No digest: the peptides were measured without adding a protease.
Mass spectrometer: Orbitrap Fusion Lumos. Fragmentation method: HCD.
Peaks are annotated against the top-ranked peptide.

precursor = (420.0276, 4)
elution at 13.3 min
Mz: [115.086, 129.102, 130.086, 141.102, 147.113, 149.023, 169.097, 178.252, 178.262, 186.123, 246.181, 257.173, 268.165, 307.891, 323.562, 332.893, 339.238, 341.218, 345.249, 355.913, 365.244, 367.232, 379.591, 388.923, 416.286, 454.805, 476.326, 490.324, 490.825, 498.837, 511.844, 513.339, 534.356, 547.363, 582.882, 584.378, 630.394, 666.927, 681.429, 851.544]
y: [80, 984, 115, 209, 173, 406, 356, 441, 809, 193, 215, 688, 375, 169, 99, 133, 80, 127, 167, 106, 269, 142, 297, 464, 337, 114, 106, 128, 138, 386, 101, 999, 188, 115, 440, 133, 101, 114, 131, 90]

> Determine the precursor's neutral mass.
The expression (m/z − 1.00728) × 4 evaluates to 1676.081 Da.

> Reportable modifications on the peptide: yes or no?
No, there is none to report.

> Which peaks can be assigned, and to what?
{"147.113": "y1 +K", "246.181": "y2 +V", "345.249": "y3 +V", "416.286": "y4 +A", "513.339": "y5 +P", "257.173": "y5(2+)", "584.378": "y6 +A", "681.429": "y7 +P", "341.218": "y7(2+)", "186.123": "b2 +GK", "498.837": "b10(2+)", "332.893": "b10(3+)", "547.363": "b11(2+) +P", "365.244": "b11(3+)", "582.882": "b12(2+) +A", "388.923": "b12(3+)", "666.927": "b14(2+) +PA", "129.102": "y1-18", "130.086": "y1-17", "169.097": "b2-17", "454.805": "b9-17(2+)", "268.165": "internal-VAP", "367.232": "internal-PAVV"}

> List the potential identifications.
#1 GKKAKGKKVAPAPAVVK 0.99

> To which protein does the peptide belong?
Large ribosomal subunit protein eL8 (RPL7A, P62424), residues 4 to 20.